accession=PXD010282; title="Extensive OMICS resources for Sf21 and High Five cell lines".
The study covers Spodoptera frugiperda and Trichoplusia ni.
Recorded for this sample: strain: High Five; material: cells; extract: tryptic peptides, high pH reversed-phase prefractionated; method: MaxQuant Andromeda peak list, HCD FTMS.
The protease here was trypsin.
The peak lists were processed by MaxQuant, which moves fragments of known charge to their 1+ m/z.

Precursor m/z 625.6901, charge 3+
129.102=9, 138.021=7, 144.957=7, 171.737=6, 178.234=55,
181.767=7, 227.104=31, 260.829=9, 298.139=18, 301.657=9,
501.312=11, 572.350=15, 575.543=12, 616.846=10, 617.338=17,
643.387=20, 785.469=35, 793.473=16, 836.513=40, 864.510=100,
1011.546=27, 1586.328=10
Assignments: 227.10 (int(PE)), 298.14 (int(APE)), 501.31 (y5), 572.35 (y6), 616.85 (b14++), 643.39 (y7), 785.47 (y9), 793.47 (b9), 836.51 (a10), 864.51 (b10), 1011.55 (y11)
Proposed sequence: RPALLAGGGAPEAAAAAALAR
Reliability: 90%
Other candidates: nothing close
Elemental formula: C81H139N27O24
Mass error: -0.1 ppm
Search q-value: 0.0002
Protein match: T-complex protein 1 subunit delta (LOC113497142, A0A7E5VVN0)
Protein positions: 414-434
Taxon: Trichoplusia ni